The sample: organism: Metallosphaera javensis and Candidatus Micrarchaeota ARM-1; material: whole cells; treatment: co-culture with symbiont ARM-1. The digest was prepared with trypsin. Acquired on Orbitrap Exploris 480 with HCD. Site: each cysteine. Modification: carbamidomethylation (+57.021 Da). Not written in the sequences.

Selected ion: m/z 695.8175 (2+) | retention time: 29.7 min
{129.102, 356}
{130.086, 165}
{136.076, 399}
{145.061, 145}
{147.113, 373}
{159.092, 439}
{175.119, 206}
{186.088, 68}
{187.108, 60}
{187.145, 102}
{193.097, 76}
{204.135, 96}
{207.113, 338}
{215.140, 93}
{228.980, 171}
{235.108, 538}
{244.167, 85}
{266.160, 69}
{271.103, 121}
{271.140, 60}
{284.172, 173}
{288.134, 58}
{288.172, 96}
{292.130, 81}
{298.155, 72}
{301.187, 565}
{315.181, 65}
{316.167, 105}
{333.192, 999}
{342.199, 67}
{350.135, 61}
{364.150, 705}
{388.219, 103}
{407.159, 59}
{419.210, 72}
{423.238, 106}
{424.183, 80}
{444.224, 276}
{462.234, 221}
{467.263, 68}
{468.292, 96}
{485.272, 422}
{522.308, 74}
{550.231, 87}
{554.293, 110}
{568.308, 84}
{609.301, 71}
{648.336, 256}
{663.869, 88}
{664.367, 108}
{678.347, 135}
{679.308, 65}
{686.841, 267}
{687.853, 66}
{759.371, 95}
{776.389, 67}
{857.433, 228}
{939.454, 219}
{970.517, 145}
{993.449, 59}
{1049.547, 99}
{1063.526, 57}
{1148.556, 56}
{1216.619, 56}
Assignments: {"147.113": "y1 +K", "204.135": "y2 +G", "301.187": "y3 +P", "388.219": "y4 +S", "485.272": "y5 +P", "648.336": "y6 +Y", "776.389": "y7 +Q", "939.454": "y8 +Y", "145.061": "b2 +SG", "129.102": "y1-H2O", "130.086": "y1-NH3", "187.108": "y2-NH3", "467.263": "y5-H2O", "759.371": "y7-NH3", "271.103": "b4-H2O", "136.076": "imm(Y)"}
Assignment: SGSGYYQYPSPGK
ID confidence: 0.99
Calculated mass: 1389.6201 Da | Precursor mass error: +0.3 ppm | Bonds covered: 9 of 12 | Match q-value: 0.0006 | Neutral mass: 1389.620 Da